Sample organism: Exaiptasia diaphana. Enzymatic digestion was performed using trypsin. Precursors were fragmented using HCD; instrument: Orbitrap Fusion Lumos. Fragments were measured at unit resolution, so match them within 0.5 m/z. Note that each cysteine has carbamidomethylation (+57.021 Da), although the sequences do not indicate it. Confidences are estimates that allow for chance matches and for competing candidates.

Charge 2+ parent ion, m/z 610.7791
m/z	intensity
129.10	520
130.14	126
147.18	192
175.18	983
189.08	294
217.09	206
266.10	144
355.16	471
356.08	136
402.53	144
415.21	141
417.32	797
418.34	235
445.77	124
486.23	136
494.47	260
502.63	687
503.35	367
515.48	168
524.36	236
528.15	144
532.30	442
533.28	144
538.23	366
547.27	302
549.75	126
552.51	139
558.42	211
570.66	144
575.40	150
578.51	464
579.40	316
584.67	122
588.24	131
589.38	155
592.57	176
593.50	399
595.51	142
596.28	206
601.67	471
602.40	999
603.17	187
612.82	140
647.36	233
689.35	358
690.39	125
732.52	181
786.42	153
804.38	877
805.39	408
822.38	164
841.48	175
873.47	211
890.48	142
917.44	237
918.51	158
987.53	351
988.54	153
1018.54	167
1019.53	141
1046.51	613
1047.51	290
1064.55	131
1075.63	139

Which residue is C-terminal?
Arginine [R].

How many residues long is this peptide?
It has 10 residues.

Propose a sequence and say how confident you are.
SENSRDDLER 0.99

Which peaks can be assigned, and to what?
175.18,y(1) +R
417.32,y(3) +LE
532.30,y(4) +D
647.36,y(5) +D
890.48,y(7) +SR
445.77,y(7)^2
217.09,b(2) +SE
689.35,b(6)
804.38,b(7) +D
917.44,b(8) +L
1046.51,b(9) +E
873.47,y(7)-NH3
189.08,a(2)
1018.54,a(9)
786.42,y(6)-NH3 or b(7)-H2O
601.67,prec-H2O^2
533.28,y(4) 13C
690.39,b(6) 13C
805.39,b(7) 13C
918.51,b(8) 13C
1047.51,b(9) 13C